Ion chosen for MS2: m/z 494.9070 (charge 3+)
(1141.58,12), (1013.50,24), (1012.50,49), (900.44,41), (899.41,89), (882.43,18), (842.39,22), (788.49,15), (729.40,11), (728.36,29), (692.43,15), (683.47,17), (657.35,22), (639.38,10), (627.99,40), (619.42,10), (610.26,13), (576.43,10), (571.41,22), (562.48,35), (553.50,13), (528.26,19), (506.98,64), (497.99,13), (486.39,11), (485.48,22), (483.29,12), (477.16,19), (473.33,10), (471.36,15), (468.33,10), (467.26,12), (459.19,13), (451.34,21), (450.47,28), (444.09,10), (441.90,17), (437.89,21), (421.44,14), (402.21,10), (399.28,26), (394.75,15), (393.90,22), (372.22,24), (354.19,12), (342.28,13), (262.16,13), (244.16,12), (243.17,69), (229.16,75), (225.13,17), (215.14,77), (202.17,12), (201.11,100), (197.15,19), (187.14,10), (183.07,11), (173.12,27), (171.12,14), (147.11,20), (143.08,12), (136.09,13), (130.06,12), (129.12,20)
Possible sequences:
#1 VELEIGNAEEHDK - 0.99
Modifications: none
Elemental formula: C62H99N17O25
Mass error: -0.4 ppm
Share of listed intensity explained: 55%
Backbone bonds with an ion: 12 of 12
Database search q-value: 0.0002
Source protein: Uncharacterized protein (Ccel_1020, B8I9C2)
Neutral mass: 1481.699 Da
Order not shown by the fragments: none
Fragment assignments:
y(1) +K 147.11
y(2) +D 262.16
y(3) +H 399.28
y(4) +E 528.26
y(5) +E 657.35
y(6) +A 728.36
y(7) +N 842.39
y(8) +G 899.41
y(8)++ 450.47
y(9) +I 1012.50
y(9)++ 506.98
y(10) +E 1141.58
y(10)++ 571.41
y(11)++ +L 627.99
y(12)++ +E 692.43
b(2) +VE 229.16
b(3) +L 342.28
b(4) +E 471.36
y(1)-H2O 129.12
y(8)-NH3 882.43
y(10)-H2O++ 562.48
a(2) 201.11
y(6) isotope 729.40
y(8) isotope 900.44
y(9) isotope 1013.50

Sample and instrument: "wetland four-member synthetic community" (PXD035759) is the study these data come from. Conditions of this sample: organism: Ruminiclostridium cellulolyticum + Desulfovibrio vulgaris + Methanospirillum hungatei + Methanosaeta concilii; strain: H10 + Hildenborough + JF-1 + GP6; material: cells (quad-culture cell pellet); medium: modified VM medium with 10 g/L cellulose. Enzymatic digestion was performed using trypsin. MS2 spectra: HCD, acquired on LTQ Orbitrap Elite. MS2 resolution: low (0.5 m/z tolerance).